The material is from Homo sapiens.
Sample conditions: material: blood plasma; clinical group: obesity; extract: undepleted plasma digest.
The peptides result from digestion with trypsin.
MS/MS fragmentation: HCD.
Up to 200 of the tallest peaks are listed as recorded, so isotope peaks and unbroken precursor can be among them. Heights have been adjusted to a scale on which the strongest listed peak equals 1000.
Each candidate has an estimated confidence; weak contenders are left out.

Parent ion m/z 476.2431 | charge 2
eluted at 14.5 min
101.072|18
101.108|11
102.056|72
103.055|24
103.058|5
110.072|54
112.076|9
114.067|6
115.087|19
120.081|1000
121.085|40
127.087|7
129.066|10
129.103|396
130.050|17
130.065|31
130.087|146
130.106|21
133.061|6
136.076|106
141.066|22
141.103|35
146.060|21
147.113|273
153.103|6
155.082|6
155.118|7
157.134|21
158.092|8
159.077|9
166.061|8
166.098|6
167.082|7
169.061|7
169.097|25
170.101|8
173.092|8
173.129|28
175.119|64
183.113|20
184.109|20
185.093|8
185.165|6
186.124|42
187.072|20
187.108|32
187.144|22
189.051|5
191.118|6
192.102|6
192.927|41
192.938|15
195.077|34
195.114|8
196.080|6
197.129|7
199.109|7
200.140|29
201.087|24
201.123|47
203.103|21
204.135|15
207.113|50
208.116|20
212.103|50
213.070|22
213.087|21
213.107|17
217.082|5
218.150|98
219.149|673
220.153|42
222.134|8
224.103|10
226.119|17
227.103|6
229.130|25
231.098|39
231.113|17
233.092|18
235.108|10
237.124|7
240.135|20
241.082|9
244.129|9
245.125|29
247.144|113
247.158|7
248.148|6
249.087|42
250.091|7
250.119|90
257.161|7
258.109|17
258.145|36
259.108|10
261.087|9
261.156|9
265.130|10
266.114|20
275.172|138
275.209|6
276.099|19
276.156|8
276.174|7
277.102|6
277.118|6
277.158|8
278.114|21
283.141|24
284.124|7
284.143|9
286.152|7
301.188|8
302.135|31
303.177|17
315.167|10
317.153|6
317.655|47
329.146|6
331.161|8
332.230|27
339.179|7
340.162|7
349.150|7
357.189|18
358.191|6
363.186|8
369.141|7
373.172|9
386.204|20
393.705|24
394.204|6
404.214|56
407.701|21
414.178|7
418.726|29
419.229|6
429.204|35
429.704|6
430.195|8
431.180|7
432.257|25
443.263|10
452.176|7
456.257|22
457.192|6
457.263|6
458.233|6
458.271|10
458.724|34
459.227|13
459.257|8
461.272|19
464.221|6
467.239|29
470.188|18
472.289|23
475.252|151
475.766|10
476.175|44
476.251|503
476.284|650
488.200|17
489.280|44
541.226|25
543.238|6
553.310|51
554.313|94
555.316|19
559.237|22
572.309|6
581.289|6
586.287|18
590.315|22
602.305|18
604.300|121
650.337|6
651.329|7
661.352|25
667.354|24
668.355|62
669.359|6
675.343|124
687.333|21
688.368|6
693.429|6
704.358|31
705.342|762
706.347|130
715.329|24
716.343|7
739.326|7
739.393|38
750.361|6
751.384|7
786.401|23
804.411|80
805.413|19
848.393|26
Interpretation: FVTQ(+0.98)AEGAK
P(correct): 99%
Calculated monoisotopic mass: 950.4709 Da
Precursor error: +0.8 ppm
Cleavages seen: 7 of 8
Source protein: Apolipoprotein B-100 (APOB, P04114)
Position in protein: 1035-1043
Observed mass: 950.472 Da
Order not shown by the fragments: Q4-A5
Fragment assignments: 147.113 [y1 +K] | 218.150 [y2 +A] | 275.172 [y3 +G] | 404.214 [y4 +E] | 604.300 [y6 +Q(+0.98)A] | 705.342 [y7 +T] | 804.411 [y8 +V] | 247.144 [b2 +FV] | 129.103 [y1-H2O] | 130.087 [y1-NH3] | 200.140 [y2-H2O] | 201.123 [y2-NH3] | 257.161 [y3-H2O] | 258.145 [y3-NH3] | 386.204 [y4-H2O] | 586.287 [y6-H2O] | 687.333 [y7-H2O] | 786.401 [y8-H2O] | 393.705 [y8-H2O(2+)] | 219.149 [a2] | 467.239 [p-H2O(2+)] | 101.072 [int(GA-CO)] | 129.066 [int(GA)] | 159.077 [int(EG-CO)] | 169.061 [int(EG-H2O)] | 173.092 [int(Q(+0.98)A-CO)] | 187.072 [int(EG)] | 201.087 [int(Q(+0.98)A)] | 203.103 [int(TQ(+0.98)-CO)] | 213.087 [int(TQ(+0.98)-H2O)] | 231.098 [int(TQ(+0.98))] | 258.109 [int(AEG)] | 284.124 [int(TQ(+0.98)A-H2O)] | 302.135 [int(TQ(+0.98)A)] | 329.146 [int(AEGA)] | 431.180 [int(TQ(+0.98)AE)] | 101.108 [K immonium] | 102.056 [E immonium] | 120.081 [F immonium] | 103.058 [E immonium iso1] | 121.085 [F immonium iso1] | 220.153 [a2 iso1] | 248.148 [b2 iso1] | 394.204 [y8-H2O(2+) iso1] | 706.347 [y7 iso1] | 805.413 [y8 iso1]